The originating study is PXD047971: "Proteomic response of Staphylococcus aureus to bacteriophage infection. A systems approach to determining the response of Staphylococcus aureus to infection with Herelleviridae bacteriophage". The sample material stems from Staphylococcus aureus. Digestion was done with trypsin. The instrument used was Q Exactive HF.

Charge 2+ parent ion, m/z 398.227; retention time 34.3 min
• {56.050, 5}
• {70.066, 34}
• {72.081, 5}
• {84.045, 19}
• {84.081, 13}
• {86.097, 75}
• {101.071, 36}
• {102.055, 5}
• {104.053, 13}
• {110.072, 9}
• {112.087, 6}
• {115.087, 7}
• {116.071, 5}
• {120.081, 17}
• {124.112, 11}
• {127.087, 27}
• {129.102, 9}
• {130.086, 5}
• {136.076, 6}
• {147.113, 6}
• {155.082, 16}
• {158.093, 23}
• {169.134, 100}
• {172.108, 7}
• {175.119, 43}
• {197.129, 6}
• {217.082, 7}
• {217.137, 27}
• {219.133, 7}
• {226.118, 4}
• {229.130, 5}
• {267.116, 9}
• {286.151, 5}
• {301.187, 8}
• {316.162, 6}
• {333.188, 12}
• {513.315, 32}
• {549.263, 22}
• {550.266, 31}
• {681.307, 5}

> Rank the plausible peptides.
GPQPIQR
How sure: 0.90

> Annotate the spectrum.
Imm-P (70.07), Imm-Q-NH3 (84.05), Imm-L/I (86.10), Imm-Q (101.07), Imm-R-NH3 (112.09), a2 (127.09), b2 (155.08), y1-NH3 (158.09), y1 (175.12), y2-NH3 (286.15), y4 (513.32)